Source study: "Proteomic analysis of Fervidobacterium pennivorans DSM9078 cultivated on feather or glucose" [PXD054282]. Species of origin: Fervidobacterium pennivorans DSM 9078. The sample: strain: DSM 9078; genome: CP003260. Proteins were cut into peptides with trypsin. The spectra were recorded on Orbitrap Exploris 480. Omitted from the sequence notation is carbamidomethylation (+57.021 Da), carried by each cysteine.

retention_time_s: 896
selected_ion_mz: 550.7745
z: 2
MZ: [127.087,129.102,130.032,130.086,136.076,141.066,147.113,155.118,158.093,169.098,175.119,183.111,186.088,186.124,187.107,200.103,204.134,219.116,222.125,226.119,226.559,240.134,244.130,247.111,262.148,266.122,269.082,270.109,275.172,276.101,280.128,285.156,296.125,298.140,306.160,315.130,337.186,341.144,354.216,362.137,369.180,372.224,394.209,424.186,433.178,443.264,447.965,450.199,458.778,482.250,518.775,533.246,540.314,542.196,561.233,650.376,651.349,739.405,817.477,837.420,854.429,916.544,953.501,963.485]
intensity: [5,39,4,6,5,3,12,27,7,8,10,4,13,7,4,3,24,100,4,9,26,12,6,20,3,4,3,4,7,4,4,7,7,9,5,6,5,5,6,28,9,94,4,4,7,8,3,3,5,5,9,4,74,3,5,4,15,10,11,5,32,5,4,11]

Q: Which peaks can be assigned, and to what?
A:
147.113	y1 +K
204.134	y2 +G
275.172	y3 +A
372.224	y4 +P
443.264	y5 +A
540.314	y6 +P
739.405	y8 +AQ
854.429	y9 +D
953.501	y10 +V
247.111	b2 +M(+15.99)V
362.137	b3 +D
433.178	b4 +A
561.233	b5 +Q
129.102	y1-H2O
130.086	y1-NH3
186.124	y2-H2O
187.107	y2-NH3
354.216	y4-H2O
262.148	y6-NH3 2+
651.349	y7-NH3
183.111	b2-CH4SO
298.140	b3-CH4SO
219.116	a2
518.775	p-CH4SO 2+
169.098	PA internal
200.103	AQ internal
226.119	QP internal
240.134	APA internal
315.130	DAQ internal
337.186	PAPA internal
394.209	QPAP internal

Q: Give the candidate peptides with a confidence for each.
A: M(+15.99)VDAQPAPAGK
Posterior probability: 99%

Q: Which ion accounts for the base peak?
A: The ion a2 gives the peak at m/z 219.116; it corresponds to the first 2 residues (MV), charge 1+, minus CO.